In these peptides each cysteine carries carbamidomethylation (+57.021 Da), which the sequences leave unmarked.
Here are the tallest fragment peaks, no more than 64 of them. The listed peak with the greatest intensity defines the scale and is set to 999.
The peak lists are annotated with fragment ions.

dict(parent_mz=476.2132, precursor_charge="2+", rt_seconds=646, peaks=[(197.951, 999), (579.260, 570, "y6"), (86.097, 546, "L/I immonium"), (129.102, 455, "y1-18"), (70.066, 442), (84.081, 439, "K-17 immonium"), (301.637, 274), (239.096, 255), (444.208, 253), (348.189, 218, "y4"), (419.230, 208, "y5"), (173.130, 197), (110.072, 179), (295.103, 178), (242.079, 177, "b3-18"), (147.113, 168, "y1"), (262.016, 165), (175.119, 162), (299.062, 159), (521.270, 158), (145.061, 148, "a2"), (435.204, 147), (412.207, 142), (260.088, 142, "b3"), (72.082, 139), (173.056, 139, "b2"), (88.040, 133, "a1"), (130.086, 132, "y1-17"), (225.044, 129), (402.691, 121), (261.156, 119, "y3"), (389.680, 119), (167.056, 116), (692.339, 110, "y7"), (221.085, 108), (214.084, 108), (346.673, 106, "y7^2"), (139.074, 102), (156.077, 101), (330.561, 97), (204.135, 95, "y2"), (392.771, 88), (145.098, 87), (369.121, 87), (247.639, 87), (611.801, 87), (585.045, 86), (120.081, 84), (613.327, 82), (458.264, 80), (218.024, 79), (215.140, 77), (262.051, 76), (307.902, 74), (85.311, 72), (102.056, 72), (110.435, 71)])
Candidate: DGSLCASGGK, probability 0.99
Modified residues: only the fixed ones; Calculated mass: 950.4127 Da; Precursor mass error: -0.9 ppm; Intensity explained: 39%; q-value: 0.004; Source protein: Small ribosomal subunit protein RACK1 (Rack1, P68040); Protein positions: 203-212; Precursor neutral mass: 950.412 Da

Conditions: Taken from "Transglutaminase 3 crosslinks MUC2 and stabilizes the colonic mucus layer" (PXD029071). The sample comes from Mus musculus. Enzyme used for proteolysis: trypsin. Which instrument and fragmentation? Q Exactive HF and HCD.